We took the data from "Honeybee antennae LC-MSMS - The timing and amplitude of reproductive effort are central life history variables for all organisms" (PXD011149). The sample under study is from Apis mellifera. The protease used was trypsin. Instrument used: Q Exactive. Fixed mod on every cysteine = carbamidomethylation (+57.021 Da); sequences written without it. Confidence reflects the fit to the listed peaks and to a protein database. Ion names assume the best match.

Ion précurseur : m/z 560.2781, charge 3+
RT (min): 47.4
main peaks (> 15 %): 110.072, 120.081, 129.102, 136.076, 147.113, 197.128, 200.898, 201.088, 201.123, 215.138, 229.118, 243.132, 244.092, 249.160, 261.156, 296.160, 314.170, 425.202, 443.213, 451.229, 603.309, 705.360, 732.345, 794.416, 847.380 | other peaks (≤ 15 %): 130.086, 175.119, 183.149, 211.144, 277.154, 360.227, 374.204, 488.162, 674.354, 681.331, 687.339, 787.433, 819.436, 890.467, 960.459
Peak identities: 147.113 y1 +K, 261.156 y2 +N, 360.227 y3 +V, 603.309 y5 +NE, 732.345 y6 +E, 847.380 y7 +D, 960.459 y8 +L, 243.132 b2 +EI, 314.170 b3 +A, 443.213 b4 +E, 129.102 y1-H2O, 130.086 y1-NH3, 296.160 b3-H2O, 425.202 b4-H2O, 215.138 a2, 201.088 int. AE, 201.123 int. LD-CO, 229.118 int. LD, 244.092 int. EN, 249.160 int. IY-CO, 277.154 int. IY, 488.162 int. DENE, 136.076 Y immonium
Top hit: EIAEIYLDENEVNK (confidence 99%)
Elemental formula: C73H115N17O28
Calculated monoisotopic mass: 1677.8097 Da
Mass error: +1.6 ppm
Share of listed intensity explained: 71%
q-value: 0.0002
Species: Apis mellifera